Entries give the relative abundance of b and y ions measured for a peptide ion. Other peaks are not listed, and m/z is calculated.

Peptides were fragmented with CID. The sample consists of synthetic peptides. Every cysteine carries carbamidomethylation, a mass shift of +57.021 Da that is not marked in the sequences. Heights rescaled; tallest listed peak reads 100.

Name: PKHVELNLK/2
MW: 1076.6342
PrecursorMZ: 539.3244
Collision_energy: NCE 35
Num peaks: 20
226.155 30 b2
244.166 3 y4^2
260.197 2 y2
358.221 1 y6^2
363.214 5 b3
374.240 8 y3
409.730 4 b7^2
426.751 50 y7^2
462.282 11 b4
466.272 6 b8^2
487.324 20 y4
490.798 14 y8^2
591.325 9 b5
616.366 16 y5
704.409 6 b6
715.435 30 y6
818.452 5 b7
852.494 100 y7
931.536 17 b8
980.589 1 y8

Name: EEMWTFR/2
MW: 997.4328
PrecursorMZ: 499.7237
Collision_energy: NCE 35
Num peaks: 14
175.119 4 y1
259.092 4 b2
305.161 1 y4^2
322.187 25 y2
370.681 14 y5^2
390.133 1 b3
423.235 100 y3
435.202 1 y6^2
576.212 1 b4
609.314 27 y4
677.260 1 b5
740.355 10 y5
824.328 1 b6
869.397 1 y6

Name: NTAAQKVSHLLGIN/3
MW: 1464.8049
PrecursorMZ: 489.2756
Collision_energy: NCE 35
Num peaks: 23
216.098 6 b2
246.145 1 y2
287.135 2 b3
303.166 3 y3
307.666 1 b6^2
333.700 1 y6^2
357.201 1 b7^2
358.172 2 b4
400.717 3 b8^2
416.250 1 y4
469.246 3 b9^2
525.788 1 b10^2
554.827 1 y10^2
582.330 16 b11^2
590.346 9 y11^2
610.841 10 b12^2
614.326 1 b6
625.864 43 y12^2
667.383 100 b13^2
676.388 5 y13^2
753.425 1 y7
800.426 1 b8
1050.569 1 b10

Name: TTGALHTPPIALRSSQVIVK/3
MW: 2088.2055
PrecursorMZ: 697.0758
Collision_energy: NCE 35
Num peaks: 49
203.103 1 b2
246.181 7 y2
260.124 3 b3
291.156 1 b6^2
331.161 7 b4
337.216 1 y6^2
341.680 1 b7^2
359.265 3 y3
390.206 1 b8^2
438.732 1 b9^2
444.245 8 b5
458.334 2 y4
495.274 1 b10^2
515.324 1 y9^2
530.793 1 b11^2
550.843 2 y10^2
581.304 36 b6
587.335 4 b12^2
607.385 1 y11^2
655.911 3 y12^2
665.385 9 b13^2
673.424 5 y6
682.352 32 b7
704.438 44 y13^2
752.418 2 b15^2
754.962 91 y14^2
760.456 4 y7
779.405 1 b8
816.447 16 b16^2
823.491 100 y15^2
865.981 39 b17^2
876.457 1 b9
880.033 25 y16^2
915.552 4 y17^2
916.557 3 y8
922.523 46 b18^2
944.062 18 y18^2
972.057 31 b19^2
989.541 1 b10
994.586 1 y19^2
1029.641 1 y9
1060.579 2 b11
1100.679 1 y10
1173.663 1 b12
1213.763 1 y11
1310.815 1 y12
1329.764 1 b13
1407.868 3 y13
1508.916 1 y14

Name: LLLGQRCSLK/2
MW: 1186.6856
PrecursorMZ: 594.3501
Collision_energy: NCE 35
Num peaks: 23
227.175 17 b2
260.197 4 y2
340.259 3 b3
341.224 1 b6^2
347.229 3 y3
396.213 1 y6^2
397.281 1 b4
421.239 1 b7^2
424.724 19 y7^2
464.755 5 b8^2
481.266 100 y8^2
521.297 2 b9^2
525.340 1 b5
537.808 37 y9^2
663.361 8 y5
681.441 7 b6
791.419 6 y6
841.471 4 b7
848.441 49 y7
928.503 27 b8
961.525 45 y8
1041.587 53 b9
1074.609 2 y9

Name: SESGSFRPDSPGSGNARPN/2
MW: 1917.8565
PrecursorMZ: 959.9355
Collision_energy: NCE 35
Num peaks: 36
304.114 1 b3
361.135 1 b4
386.215 2 y3
435.215 2 y9^2
448.167 1 b5
457.252 2 y4
536.244 2 y11^2
571.295 2 y5
574.254 1 b11^2
595.236 4 b6
602.765 1 b12^2
628.316 5 y6
646.281 1 b13^2
662.821 3 y13^2
715.348 4 y7
736.355 1 y14^2
751.337 37 b7
767.332 2 b16^2
772.370 28 y8
808.382 3 y16^2
845.382 59 b17^2
848.390 3 b8
851.898 100 y17^2
869.422 26 y9
893.909 11 b18^2
916.420 12 y18^2
963.417 59 b9
1050.449 19 b10
1071.481 1 y11
1147.501 1 b11
1168.534 22 y12
1204.523 3 b12
1291.555 4 b13
1348.576 2 b14
1462.619 3 b15
1533.656 2 b16

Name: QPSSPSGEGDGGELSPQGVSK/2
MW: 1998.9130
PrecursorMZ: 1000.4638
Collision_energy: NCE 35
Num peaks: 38
313.151 1 b3
333.213 2 y3
390.235 11 y4
400.183 1 b4
497.235 2 b5
501.267 2 y10^2
518.293 2 y5
584.267 4 b6
587.291 1 y12^2
615.346 100 y6
680.323 1 y14^2
702.378 73 y7
708.834 2 y15^2
752.350 7 y16^2
770.332 5 b8
815.462 29 y8
827.353 2 b9
844.392 29 y18^2
887.908 18 y19^2
936.435 9 y20^2
942.380 20 b10
944.505 9 y9
1056.423 2 b12
1058.548 54 y11
1173.575 8 y12
1185.465 3 b13
1230.596 42 y13
1298.550 3 b14
1359.639 7 y14
1385.582 7 b15
1416.660 19 y15
1482.634 1 b16
1503.692 3 y16
1600.745 7 y17
1610.693 1 b17
1667.714 1 b18
1687.777 3 y18
1774.809 2 y19

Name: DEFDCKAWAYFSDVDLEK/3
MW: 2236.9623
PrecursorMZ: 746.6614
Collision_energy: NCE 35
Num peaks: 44
245.077 5 b2
252.637 1 y4^2
276.155 2 y2
302.171 1 y5^2
359.685 1 y6^2
389.239 3 y3
392.145 3 b3
398.153 1 b6^2
403.201 1 y7^2
433.671 1 b7^2
476.735 8 y8^2
504.266 16 y4
507.172 3 b4
526.711 8 b8^2
603.335 14 y5
667.203 7 b5
686.825 5 y11^2
717.295 26 b11^2
718.362 51 y6
722.343 1 y12^2
786.391 2 y13^2
795.298 5 b6
805.394 100 y7
818.325 5 b13^2
866.335 14 b7
866.406 14 y14^2
867.859 15 b14^2
925.372 6 b15^2
952.462 71 y8
981.914 3 b16^2
997.454 49 y16^2
1052.414 12 b8
1115.526 27 y9
1123.451 29 b9
1186.563 9 y10
1286.515 13 b10
1372.642 1 y11
1433.583 1 b11
1443.679 1 y12
1520.615 1 b12
1571.774 1 y13
1635.642 1 b13
1734.710 1 b14
1849.737 1 b15